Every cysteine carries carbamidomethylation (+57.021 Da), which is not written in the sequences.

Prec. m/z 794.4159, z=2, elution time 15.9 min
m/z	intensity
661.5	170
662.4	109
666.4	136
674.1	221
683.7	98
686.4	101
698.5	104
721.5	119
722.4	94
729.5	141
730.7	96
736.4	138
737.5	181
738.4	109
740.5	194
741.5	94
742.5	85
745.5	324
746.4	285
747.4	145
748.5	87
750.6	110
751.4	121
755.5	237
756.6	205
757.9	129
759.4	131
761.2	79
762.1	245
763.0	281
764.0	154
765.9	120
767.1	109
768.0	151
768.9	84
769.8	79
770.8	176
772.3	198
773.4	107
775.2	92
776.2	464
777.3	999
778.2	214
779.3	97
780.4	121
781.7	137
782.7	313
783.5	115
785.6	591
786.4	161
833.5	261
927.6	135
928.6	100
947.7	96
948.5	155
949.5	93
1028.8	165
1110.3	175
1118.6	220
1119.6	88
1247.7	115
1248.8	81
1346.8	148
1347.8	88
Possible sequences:
- LKVEGLDGDGEKEAK [0.99]
Modifications: none | Precursor mass error: +1.3 ppm | Explained intensity: 28% | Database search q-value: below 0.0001 | Observed mass: 1586.817 Da | Order not shown by the fragments: L1-K2, G5-L6, G8-D9, G10-K15
Peaks accounted for: y6 at 661.5, y13^2+ at 674.1, b7-H2O at 737.5, b7-H2O isotope at 738.4, b7 at 755.5, y7-NH3 at 759.4, precursor-H2O^2+ at 785.6, y8 at 833.5, b9 at 927.6, b9 isotope at 928.6, y9 at 948.5, y9 isotope at 949.5, y11 at 1118.6, y11 isotope at 1119.6, y12 at 1247.7, y12 isotope at 1248.8, y13 at 1346.8, y13 isotope at 1347.8

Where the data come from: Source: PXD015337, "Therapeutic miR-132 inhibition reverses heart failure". The sample comes from Rattus norvegicus. Recorded for this sample: material: neonatal rat cardiomyocytes, membrane protein fraction. The peptides come from proteins digested with trypsin. The data come from Orbitrap Fusion Lumos. The fragment scans are low resolution (about ±0.5 m/z).